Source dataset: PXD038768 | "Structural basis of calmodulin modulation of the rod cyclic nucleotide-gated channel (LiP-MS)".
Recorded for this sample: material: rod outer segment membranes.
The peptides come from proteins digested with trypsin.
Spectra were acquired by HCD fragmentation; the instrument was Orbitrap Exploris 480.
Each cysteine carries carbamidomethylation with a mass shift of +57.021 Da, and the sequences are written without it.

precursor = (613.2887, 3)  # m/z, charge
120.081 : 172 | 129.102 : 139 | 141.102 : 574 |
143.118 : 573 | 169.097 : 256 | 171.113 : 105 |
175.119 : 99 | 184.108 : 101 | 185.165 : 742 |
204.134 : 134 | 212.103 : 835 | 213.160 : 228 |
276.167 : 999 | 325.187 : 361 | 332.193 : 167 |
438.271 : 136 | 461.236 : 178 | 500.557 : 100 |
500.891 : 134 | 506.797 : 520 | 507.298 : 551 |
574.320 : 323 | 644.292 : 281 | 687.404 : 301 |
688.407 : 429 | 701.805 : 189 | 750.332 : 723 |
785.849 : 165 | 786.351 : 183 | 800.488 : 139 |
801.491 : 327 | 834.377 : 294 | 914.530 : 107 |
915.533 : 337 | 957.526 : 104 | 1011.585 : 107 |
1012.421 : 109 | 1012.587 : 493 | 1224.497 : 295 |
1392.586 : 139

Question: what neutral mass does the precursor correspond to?
The expression (m/z − 1.00728) × 3 evaluates to 1836.844 Da.

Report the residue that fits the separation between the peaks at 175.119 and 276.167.
The gap comes to 101.048. The residue that fits is threonine (T), residue mass 101.048.

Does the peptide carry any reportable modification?
No, there is none to report.

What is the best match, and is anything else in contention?
* AVPAPDFEWYRDDTR, firm

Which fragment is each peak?
120.081	F immonium
143.118	a2
171.113	b2
175.119	y1
276.167	y2
644.292	y9++
701.805	y10++
750.332	y11++
785.849	y12++
786.351	y12++ iso1
834.377	y13++

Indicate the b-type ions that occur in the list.
b2.

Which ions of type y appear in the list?
y1, y2, y9, y10, y11, y12 and y13.

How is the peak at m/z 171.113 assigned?
m/z 171.113 corresponds to b2, i.e. the first 2 residues (AV), charge 1+.

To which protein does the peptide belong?
Limbic system associated membrane protein (LSAMP, A0A3Q1MYV4), residues 243 to 257.